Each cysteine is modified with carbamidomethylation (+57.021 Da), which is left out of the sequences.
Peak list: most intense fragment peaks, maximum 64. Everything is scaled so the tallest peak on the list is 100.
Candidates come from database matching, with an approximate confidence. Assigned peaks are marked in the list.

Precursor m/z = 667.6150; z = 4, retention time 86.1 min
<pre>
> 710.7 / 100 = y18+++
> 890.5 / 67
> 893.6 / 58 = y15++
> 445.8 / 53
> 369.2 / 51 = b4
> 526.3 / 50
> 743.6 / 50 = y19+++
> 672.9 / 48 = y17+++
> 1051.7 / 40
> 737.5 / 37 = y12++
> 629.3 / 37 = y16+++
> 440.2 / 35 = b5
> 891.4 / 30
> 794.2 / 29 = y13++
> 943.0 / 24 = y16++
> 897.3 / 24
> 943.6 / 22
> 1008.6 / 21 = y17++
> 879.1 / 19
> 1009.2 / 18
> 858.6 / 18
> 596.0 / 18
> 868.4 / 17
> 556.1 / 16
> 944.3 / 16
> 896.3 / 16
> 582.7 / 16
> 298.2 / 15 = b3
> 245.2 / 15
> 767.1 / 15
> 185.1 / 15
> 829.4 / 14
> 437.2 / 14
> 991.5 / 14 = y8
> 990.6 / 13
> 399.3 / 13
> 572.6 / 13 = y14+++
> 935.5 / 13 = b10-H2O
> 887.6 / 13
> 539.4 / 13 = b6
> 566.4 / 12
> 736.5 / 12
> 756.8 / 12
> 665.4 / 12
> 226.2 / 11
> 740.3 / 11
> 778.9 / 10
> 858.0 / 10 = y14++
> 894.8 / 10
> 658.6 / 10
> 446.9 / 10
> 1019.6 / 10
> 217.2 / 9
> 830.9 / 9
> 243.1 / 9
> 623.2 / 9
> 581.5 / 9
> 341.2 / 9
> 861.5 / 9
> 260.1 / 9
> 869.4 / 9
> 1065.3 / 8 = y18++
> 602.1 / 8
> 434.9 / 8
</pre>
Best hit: [Gln->pyro-Glu]-QSVAAVLMVAQLTQRPVHICHVAR
Probability: 0.99
Molecular formula: C116H195N37O31S2 | Monoisotopic mass: 2666.4261 Da | Explained intensity: 43% | Bonds covered: 11 of 23 | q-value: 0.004 | Protein match: Multifunctional protein CAD (Cad, B2RQC6) | Protein's organism: Mus musculus | Observed mass: 2666.431 Da | Order taken from the database: Q1-V3, T13-P16, V17-R24

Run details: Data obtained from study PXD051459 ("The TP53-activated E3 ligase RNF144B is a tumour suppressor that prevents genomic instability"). The biological source of the sample is Mus musculus. Peptides were generated by digestion with trypsin. The spectra come from Orbitrap Eclipse, and fragmentation was by HCD. Low-resolution MS/MS; allow 0.5 m/z on fragment masses.